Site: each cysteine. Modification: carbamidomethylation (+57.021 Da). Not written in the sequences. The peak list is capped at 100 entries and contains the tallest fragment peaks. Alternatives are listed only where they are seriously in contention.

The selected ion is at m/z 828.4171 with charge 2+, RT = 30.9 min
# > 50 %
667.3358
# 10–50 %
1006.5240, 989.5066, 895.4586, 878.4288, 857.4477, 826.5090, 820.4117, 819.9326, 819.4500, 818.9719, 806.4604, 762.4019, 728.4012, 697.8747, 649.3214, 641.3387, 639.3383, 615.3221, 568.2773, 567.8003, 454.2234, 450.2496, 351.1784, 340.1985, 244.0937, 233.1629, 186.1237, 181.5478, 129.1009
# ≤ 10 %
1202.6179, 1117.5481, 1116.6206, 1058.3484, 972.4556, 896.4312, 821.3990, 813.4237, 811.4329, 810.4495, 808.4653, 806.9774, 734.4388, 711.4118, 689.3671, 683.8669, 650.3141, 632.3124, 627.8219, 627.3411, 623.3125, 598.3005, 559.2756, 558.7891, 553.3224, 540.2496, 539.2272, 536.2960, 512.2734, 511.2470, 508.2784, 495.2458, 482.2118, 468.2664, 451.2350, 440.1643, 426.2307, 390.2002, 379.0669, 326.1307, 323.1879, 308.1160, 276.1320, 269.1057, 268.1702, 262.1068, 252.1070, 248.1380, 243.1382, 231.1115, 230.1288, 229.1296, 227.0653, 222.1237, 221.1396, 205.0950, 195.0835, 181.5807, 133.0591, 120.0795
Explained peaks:
m/z 667.34: b7
m/z 639.34: a7
m/z 989.51: y9
m/z 454.22: b4
m/z 641.34: b13++
m/z 340.20: internal-PGGK
m/z 568.28: b6
m/z 615.32: internal-PGGKQF
m/z 1006.52: b11
m/z 567.80: b12++
m/z 697.87: b14++
m/z 351.18: internal-HGGV
m/z 244.09: y2-H2O
m/z 878.43: b10
m/z 186.12: b2
m/z 762.40: b15++
m/z 649.32: b7-H2O
m/z 821.40: b9
m/z 120.08: imm(F)
m/z 511.25: b5
m/z 558.79: b12-H2O++
m/z 326.13: internal-GMH
m/z 650.31: y5
m/z 1117.55: b12-NH3
m/z 1202.62: y12
m/z 689.37: b14-NH3++
m/z 390.20: internal-FIE
m/z 252.11: internal-HGG
m/z 632.31: y5-H2O
m/z 559.28: b12-NH3++
m/z 495.25: b11-NH3++
m/z 426.23: a4
m/z 262.11: y2
m/z 133.06: y1
Best candidate: KGMHGGVPGGKQFIEN (prob. 0.99)
Chemical formula: C72H114N22O21S | Bonds covered: 12 of 15 | Protein match: Extracellular glycoprotein lacritin (LACRT, Q9GZZ8) | Position in protein: 104-119 | Residues the ladder does not order: K1-G2, M3-H4, P8-G9

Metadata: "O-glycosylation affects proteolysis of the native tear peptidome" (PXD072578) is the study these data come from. Taxonomy: Homo sapiens. The sample: material: tear fluid; extract: endogenous peptides (10 kDa filtrate). These peptides were analyzed without prior protease digestion. Tandem mass spectra were obtained on Orbitrap Eclipse by means of HCD fragmentation.